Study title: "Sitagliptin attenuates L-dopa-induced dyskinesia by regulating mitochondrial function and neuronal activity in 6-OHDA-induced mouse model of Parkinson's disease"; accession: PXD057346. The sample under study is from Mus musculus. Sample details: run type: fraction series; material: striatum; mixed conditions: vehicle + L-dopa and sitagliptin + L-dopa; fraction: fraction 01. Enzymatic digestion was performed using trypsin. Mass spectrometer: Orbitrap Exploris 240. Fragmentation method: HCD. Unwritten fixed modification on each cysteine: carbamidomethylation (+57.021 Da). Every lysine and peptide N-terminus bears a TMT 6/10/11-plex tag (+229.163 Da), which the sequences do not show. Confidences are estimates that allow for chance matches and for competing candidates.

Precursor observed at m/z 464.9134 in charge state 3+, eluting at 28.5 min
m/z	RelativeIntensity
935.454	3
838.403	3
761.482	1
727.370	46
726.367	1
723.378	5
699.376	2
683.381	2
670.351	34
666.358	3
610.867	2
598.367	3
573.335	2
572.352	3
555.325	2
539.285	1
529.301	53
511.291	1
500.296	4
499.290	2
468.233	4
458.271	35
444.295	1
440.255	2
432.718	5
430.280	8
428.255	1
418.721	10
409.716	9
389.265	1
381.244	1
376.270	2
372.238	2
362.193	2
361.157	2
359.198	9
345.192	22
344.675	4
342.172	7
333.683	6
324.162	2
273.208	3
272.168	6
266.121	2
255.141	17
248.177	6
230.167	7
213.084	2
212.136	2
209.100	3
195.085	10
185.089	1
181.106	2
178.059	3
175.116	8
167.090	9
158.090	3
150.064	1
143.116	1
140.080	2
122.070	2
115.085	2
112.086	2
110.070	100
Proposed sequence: DLPDGHAVSPR
Confidence: very strong, 99%
PTMs: only the fixed ones; Formula: C57[13C]4H98N17[15N]O19; Precursor error: -12.7 ppm; Matched intensity: 84%; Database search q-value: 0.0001; Protein match: Calmodulin-regulated spectrin-associated protein 3 (Camsap3, Q80VC9); Location: 326-336; Residues whose order the peaks leave open: A7-V8
Peak labels: Imm-H at 110.070; Imm-R-NH3 at 112.086; y1-NH3 at 158.090; int. GH-CO at 167.090; y1 at 175.116; int. HA-CO at 181.106; int. SP at 185.089; int. GH at 195.085; int. HA at 209.100; int. PD at 213.084; intact tag at 230.167; y2-NH3 at 255.141; int. GHA at 266.121; y2 at 272.168; y6++ at 333.683; y3-NH3 at 342.172; b1 at 345.192; y3 at 359.198; y7++ at 362.193; a2 at 430.280; b6++ at 432.718; y4-H2O at 440.255; b2 at 458.271; y9++ at 468.233; y5-H2O at 511.291; y5 at 529.301; b3 at 555.325; y6 at 666.358; b4 at 670.351; a5 at 699.376; y7 at 723.378; b5 at 727.370; y8 at 838.403; y9 at 935.454